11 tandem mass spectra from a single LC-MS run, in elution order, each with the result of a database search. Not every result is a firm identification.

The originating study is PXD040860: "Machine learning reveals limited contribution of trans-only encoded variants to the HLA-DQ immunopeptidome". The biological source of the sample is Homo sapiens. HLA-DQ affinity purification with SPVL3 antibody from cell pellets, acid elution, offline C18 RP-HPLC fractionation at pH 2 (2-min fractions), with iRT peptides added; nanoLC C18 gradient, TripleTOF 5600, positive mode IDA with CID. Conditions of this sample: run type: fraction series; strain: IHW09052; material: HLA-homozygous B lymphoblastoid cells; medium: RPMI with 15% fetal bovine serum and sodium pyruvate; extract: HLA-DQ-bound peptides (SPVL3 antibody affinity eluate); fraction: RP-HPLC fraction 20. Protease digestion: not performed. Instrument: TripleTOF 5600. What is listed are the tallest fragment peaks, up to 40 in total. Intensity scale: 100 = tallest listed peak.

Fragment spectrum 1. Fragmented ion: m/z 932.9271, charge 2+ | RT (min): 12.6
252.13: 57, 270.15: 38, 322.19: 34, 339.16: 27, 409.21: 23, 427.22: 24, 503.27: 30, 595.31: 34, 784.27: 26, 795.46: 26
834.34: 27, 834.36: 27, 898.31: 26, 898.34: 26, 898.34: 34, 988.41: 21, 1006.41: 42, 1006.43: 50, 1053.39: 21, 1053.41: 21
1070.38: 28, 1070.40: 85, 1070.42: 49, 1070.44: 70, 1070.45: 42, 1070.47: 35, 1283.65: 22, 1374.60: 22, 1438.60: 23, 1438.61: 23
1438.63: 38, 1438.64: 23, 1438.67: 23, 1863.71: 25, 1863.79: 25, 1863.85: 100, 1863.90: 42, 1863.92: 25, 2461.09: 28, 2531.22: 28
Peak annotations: 409.21 b4-H2O+; 427.22 b4+; 595.31 b6+; 898.34 y8-H2O+; 1053.39 y10-NH3+; 1070.42 y10+; 1438.63 y14+
Peptide candidates: {"EPLSPATVPGM[Oxidation]HTEDNPG": "possible"}

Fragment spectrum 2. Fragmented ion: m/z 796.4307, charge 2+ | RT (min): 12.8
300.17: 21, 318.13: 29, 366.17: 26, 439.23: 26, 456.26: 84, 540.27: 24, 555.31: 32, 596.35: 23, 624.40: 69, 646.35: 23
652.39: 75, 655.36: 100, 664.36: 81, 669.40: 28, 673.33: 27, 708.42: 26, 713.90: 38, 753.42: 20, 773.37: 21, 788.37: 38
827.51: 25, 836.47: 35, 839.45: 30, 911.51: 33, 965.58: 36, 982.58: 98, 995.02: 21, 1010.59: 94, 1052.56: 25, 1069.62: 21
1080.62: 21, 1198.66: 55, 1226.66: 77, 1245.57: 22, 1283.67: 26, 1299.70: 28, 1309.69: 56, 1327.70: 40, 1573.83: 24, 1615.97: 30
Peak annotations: 300.17 int. NGK; 439.23 b4-NH3+; 456.26 b4+; 624.40 a6+; 652.39 b6+; 655.36 b13-H2O++; 664.36 b13++; 713.90 b14++; 836.47 b8-H2O+; 911.51 b9+; 982.58 a10+; 1010.59 b10+; 1198.66 a12+; 1226.66 b12+; 1299.70 a13+; 1309.69 b13-H2O+; 1327.70 b13+
Peptide candidates: {"RNGKPVTTGVSETVF": "probable"}
Formula: C69H114N20O23
Calculated monoisotopic mass: 1590.8366 Da

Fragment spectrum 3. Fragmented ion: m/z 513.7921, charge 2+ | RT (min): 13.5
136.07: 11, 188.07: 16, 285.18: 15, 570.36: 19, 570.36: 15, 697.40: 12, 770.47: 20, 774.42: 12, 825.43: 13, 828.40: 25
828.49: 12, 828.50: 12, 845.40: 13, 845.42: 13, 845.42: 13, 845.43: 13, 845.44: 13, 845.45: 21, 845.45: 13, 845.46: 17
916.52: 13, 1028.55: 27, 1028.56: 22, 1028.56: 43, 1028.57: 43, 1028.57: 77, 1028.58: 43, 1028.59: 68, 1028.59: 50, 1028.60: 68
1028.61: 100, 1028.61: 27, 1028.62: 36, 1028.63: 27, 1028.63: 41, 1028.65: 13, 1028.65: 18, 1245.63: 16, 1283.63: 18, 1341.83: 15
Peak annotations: none made
Peptide candidates: no reliable match

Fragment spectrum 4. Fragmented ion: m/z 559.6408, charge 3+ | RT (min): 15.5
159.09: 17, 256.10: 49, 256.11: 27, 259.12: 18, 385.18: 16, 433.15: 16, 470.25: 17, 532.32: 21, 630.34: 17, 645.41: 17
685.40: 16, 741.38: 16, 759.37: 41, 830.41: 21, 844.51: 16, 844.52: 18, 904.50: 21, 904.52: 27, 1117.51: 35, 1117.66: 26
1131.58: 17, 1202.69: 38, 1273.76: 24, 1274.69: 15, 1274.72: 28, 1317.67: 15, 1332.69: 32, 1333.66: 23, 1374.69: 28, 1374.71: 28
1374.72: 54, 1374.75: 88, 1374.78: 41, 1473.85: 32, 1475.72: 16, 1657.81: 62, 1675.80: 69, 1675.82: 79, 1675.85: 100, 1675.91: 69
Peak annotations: 630.34 y6-NH3+; 904.50 y9+; 1274.72 y13+; 1374.71 b14+
Peptide candidates: {"TDSVLGTVSVADTKGVK": "possible"}

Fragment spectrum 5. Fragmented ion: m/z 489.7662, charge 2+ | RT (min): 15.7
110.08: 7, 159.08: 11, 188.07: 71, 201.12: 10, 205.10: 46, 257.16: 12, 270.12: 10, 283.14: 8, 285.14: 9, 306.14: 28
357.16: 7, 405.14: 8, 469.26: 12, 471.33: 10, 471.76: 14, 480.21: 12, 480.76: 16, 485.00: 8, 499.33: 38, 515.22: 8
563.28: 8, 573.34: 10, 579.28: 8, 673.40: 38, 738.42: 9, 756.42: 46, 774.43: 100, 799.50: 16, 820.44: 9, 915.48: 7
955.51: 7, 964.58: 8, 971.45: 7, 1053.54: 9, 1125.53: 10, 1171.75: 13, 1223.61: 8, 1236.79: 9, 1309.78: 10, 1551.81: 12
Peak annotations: 205.10 y1+; 306.14 y2+; 471.33 a5+; 480.21 y4+; 480.76 prec-H2O++; 499.33 b5+; 579.28 y5+; 673.40 b7+; 756.42 b8-H2O+; 774.43 b8+
Peptide candidates: {"KTGLVSSTW": "probable"}
Formula: C44H71N11O14
Calculated monoisotopic mass: 977.5182 Da

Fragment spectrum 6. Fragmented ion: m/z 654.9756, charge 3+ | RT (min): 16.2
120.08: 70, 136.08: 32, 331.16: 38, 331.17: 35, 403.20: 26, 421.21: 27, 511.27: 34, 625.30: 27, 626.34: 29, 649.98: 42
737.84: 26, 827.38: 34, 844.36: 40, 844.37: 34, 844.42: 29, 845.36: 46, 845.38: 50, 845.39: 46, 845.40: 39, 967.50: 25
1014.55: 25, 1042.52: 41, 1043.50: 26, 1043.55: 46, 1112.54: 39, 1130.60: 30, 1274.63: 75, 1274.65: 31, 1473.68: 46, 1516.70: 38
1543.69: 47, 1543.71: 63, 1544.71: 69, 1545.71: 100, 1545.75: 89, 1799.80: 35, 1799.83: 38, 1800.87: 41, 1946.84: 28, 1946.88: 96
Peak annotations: 120.08 Imm-F; 331.16 y4+; 845.36 b7+; 1545.71 b15+
Peptide candidates: {"MALPDWMVFSAPGAASSGAP": "possible"}

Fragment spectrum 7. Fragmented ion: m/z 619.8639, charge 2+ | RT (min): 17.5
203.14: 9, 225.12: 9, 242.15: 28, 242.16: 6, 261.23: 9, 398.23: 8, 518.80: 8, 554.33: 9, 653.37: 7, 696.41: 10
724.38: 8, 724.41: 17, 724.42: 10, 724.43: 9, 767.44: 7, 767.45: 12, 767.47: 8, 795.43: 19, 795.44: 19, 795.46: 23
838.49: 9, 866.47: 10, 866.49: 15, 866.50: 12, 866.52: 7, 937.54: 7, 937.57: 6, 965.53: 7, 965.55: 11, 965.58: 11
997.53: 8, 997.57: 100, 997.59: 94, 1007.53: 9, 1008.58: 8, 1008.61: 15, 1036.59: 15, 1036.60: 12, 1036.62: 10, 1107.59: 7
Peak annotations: 203.14 y2+; 225.12 b2-NH3+; 242.15 b2+; 518.80 b11++; 554.33 b12++; 965.55 b10+; 997.57 y11+; 1036.59 b11+
Peptide candidates: {"LQPLRSAAGAAAL": "likely"}

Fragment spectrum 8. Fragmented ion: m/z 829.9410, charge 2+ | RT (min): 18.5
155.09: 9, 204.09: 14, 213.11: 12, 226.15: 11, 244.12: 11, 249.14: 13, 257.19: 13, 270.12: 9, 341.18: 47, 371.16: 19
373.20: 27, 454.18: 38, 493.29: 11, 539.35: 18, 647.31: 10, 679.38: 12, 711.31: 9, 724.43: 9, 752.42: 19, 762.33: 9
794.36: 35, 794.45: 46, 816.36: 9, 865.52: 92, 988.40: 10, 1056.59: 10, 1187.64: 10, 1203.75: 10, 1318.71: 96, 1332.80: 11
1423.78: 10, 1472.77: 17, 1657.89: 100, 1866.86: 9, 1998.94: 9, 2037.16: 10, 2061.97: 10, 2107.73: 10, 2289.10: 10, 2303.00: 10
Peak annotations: 341.18 y4+; 539.35 int. PKSLI; 724.43 a8+; 752.42 b8+; 794.36 y9+; 865.52 b9+; 1318.71 b14+; 1472.77 b16+
Peptide candidates: {"APGTPKSLIPGPSDPGPA": "possible"}

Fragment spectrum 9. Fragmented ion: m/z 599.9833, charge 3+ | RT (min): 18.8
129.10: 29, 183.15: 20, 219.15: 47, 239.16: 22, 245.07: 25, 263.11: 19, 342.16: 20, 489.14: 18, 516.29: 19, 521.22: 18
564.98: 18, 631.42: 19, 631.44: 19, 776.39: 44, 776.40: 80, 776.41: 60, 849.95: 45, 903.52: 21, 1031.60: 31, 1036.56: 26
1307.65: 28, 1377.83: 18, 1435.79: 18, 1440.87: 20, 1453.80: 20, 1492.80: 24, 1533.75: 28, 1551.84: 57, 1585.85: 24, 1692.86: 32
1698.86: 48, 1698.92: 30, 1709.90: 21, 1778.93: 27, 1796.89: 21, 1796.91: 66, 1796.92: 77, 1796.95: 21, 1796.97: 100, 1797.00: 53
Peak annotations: 219.15 a2+; 516.29 y10++; 521.22 int. DEYL; 776.40 y14++; 1492.80 b13+; 1698.86 y15+
Peptide candidates: {"VFDEYLKTTGKPIEAS": "probable"}
Formula: C82H128N18O27
Calculated monoisotopic mass: 1796.9196 Da

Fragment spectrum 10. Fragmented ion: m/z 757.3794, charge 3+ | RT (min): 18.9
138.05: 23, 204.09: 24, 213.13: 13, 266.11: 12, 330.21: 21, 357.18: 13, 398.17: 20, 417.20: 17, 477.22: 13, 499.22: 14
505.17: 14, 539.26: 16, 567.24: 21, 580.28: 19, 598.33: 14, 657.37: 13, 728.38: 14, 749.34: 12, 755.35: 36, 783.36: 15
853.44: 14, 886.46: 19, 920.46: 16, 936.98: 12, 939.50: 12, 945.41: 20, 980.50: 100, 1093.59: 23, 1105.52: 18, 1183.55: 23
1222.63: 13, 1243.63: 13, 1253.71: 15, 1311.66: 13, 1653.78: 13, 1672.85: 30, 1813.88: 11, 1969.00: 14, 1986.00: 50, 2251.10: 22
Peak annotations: 398.17 b4+; 417.20 int. STVE; 499.22 b5+; 580.28 b6-H2O+; 728.38 int. PKKMEN; 755.35 y6+; 886.46 y15++; 980.50 y8+; 1093.59 y9+; 1222.63 y10+; 1672.85 y14+; 1969.00 y17-H2O+
Peptide candidates: {"DPANTVYSTVEIPKKMENPH": "probable"}
Formula: C99H156N26O33S
Calculated monoisotopic mass: 2269.1049 Da

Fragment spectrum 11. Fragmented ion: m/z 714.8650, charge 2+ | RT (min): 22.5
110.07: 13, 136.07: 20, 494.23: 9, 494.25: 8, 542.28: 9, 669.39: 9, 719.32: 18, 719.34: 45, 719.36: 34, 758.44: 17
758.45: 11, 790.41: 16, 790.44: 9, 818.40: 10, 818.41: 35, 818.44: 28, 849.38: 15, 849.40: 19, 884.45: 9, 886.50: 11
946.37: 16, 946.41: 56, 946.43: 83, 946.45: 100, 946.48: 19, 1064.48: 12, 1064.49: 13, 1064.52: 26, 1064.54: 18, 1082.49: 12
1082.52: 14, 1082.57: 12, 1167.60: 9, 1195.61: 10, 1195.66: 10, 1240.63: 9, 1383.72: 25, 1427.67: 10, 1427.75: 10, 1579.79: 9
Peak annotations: 669.39 y7-H2O+; 758.44 y8+; 1240.63 b13+
Peptide candidates: {"DGVNDAVALKAADIG": "possible"}